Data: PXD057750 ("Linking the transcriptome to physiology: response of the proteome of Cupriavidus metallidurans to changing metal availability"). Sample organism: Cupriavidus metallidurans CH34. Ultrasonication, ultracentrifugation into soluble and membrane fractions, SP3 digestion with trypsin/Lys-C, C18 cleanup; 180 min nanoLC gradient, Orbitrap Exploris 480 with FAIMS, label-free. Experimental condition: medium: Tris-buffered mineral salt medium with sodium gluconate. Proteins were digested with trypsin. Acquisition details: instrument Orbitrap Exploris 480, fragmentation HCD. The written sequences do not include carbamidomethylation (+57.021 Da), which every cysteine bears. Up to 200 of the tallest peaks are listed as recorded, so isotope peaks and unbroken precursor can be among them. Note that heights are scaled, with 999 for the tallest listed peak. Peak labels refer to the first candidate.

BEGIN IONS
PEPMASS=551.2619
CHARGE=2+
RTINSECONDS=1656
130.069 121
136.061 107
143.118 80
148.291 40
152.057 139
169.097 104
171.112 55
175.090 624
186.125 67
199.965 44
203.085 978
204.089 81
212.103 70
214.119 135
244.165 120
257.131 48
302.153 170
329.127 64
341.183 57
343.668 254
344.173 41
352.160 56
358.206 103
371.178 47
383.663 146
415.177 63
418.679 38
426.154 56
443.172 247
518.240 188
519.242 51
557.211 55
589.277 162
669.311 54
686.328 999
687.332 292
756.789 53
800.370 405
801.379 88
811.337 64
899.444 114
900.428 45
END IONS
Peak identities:
| m/z | ion |
|---|---|
| 143.118 | internal AV-CO |
| 169.097 | internal PA |
| 171.112 | internal AV |
| 175.090 | a2 |
| 186.125 | internal VN-CO |
| 203.085 | b2 |
| 204.089 | b2 isotope |
| 212.103 | internal NP |
| 214.119 | internal VN |
| 244.165 | y2 |
| 302.153 | b3 |
| 329.127 | internal PAC |
| 341.183 | y3-NH3 |
| 343.668 | y6 2+ |
| 344.173 | y6 2+ isotope |
| 358.206 | y3 |
| 443.172 | internal NPAC |
| 518.240 | y4 |
| 519.242 | y4 isotope |
| 589.277 | y5 |
| 686.328 | y6 |
| 687.332 | y6 isotope |
| 800.370 | y7 |
| 801.379 | y7 isotope |
| 899.444 | y8 |
What it could be:
1. MAVNPACNPK (99%)
Modified residues: only the fixed ones
Formula: C45H76N14O14S2
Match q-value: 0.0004
Source protein: Extra-cytoplasmic Solute Receptor protein (bug, Q1LR19)
Position in protein: 99-108